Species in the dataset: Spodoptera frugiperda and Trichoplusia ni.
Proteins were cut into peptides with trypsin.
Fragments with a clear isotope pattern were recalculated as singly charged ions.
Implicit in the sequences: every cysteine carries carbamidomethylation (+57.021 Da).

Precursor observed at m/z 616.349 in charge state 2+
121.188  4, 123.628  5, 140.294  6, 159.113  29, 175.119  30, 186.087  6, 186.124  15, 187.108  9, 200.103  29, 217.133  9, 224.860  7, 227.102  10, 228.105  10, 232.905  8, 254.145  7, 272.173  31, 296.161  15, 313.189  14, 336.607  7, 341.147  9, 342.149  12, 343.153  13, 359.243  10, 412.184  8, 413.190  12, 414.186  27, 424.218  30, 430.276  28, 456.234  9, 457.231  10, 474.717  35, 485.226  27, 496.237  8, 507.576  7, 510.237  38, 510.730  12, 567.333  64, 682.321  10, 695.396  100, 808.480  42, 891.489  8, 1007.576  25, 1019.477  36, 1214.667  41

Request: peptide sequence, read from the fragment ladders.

The precursor ion (m/z 616.349, charge 2+) has a neutral mass of 1230.683 Da.

Starting from water plus a proton (19.018), the y series reads from the C-terminus:
y1 175.119: +156.101 = R
y3 359.243: +184.124 = a gap (could be A + L/I, in either order)
y4 430.276: +71.033 = A
y5 567.333: +137.057 = H
y6 695.396: +128.063 = Q
y7 808.480: +113.084 = L/I
y9 1007.576: +199.096 = a gap (could be A + Q, in either order)
How far from the last y ion to MH+? 224.11 = a stretch that the mass alone does not identify

From the N-terminus, the b series, with one proton (1.007) as its origin:
b? 296.161: +295.154 = a stretch that the mass alone does not identify
b? 424.218: +128.057 = Q

The complement of y 1007.576 lies 71.04 from b 296.161: A

Combined: [gap 224.11]AQLQHA[gap 184.124]R. These steps give only the mass of each gap. L is written for L/I.

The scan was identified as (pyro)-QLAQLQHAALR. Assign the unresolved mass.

The gap of 224.11 is (pyro)-QL, calculated 224.116.
The gap of 184.124 is AL, calculated 184.121.
Its calculated mass is 1230.683 Da, and the precursor gives 1230.683.

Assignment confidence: 0.99
Assignments: y1 = 175.119 | b3 = 296.161 | int LAQ = 313.189 | y3 = 359.243 | b4 = 424.218 | y4 = 430.276 | y5 = 567.333 | y6 = 695.396 | y7 = 808.480 | y9 = 1007.576